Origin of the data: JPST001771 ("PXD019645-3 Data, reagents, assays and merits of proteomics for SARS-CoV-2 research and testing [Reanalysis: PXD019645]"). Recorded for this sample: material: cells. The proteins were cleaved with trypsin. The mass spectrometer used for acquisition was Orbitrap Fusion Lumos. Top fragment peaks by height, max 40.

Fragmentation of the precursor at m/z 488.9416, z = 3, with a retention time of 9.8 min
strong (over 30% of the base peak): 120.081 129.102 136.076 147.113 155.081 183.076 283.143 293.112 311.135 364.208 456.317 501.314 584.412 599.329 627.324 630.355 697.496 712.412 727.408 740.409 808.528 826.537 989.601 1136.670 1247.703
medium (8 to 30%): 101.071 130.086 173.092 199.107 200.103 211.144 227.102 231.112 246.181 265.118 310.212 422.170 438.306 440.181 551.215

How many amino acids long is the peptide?
A total of 12 residues.

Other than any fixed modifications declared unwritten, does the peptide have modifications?
Nope.

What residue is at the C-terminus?
That is lysine (K).

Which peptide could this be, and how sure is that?
EAQFYEIKPLVK - 0.99

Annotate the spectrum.
y1 = 147.11; y2 = 246.18; y4 = 456.32; y5 = 584.41; y6 = 697.50; y7 = 826.54; y8 = 989.60; y9 = 1136.67; y1-H2O = 129.10; y1-NH3 = 130.09; y4-H2O = 438.31; y7-H2O = 808.53; y10-NH3 = 1247.70; b2-H2O = 183.08; b3-H2O = 311.14; a2 = 173.09; int AQ = 200.10; int PL = 211.14; int YE-CO = 265.12; int YE = 293.11; int PLV = 310.21; int FYE-H2O = 422.17; int FYE = 440.18; Imm-Q = 101.07; Imm-F = 120.08; Imm-Y = 136.08
Apparently also in the isolation window: ERPPFIPEGVVAR, charge 3, m/z 489.61; its peaks: y5 = 501.31; b5 = 627.32; y6 = 630.36; y7 = 727.41; b6 = 740.41